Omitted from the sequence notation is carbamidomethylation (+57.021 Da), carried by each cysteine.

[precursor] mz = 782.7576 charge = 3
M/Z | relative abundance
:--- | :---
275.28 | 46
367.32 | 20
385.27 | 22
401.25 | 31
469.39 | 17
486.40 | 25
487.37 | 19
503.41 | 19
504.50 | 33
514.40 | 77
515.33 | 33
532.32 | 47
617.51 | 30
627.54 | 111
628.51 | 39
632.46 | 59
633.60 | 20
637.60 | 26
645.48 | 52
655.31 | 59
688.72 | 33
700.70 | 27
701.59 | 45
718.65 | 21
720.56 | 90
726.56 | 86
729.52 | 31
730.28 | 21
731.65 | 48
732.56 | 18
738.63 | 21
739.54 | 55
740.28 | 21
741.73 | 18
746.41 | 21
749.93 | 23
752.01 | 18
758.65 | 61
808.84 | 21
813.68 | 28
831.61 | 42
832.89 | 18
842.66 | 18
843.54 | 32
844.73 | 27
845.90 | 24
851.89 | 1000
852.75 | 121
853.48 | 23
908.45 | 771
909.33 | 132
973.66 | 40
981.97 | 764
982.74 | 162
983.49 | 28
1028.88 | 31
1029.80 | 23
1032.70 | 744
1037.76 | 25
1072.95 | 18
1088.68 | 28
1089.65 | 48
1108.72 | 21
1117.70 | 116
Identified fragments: {"275.28": "y2", "367.32": "b4-H2O", "385.27": "b4", "486.40": "y4-NH3", "503.41": "y4", "514.40": "b5-H2O", "515.33": "b5-H2O M+1", "532.32": "b5", "617.51": "a6", "627.54": "b6-H2O", "628.51": "b6-H2O M+1", "632.46": "y5", "633.60": "y5 M+1", "645.48": "b6", "701.59": "y12++", "726.56": "y18+++", "731.65": "y6", "732.56": "y6 M+1", "758.65": "y13++", "831.61": "b7", "851.89": "y14++", "908.45": "y15++", "981.97": "y16++", "1088.68": "y18++"}
Match: LGLTFLWNEEDALLVELDKK [99%]
Modifications: none; Elemental formula: C109H172N24O33; Calculated monoisotopic mass: 2345.2519 Da; Precursor error: -0.4 ppm; Matched intensity: 60%; Protein match: VWFD domain-containing protein (MUC5ACL, A0A8V0ZTK4); Residues: 132-151; Neutral mass: 2345.251 Da; Order not shown by the fragments: L1-G2, L3-T4, E9-L14, L17-D18

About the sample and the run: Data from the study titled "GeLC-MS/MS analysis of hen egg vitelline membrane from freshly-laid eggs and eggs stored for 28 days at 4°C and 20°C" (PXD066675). The sample is from Gallus gallus. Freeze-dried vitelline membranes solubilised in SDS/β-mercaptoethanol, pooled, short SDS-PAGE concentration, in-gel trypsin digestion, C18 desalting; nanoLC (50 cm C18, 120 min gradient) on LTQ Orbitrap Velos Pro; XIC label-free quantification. Sample conditions: strain: Lohmann Tradition laying hens; material: egg vitelline membrane; time: 28 days storage; treatment: storage at 20 °C. Protease: trypsin. MS/MS acquired on LTQ Orbitrap Velos. Fragment masses are of low resolution, good to about 0.5 m/z.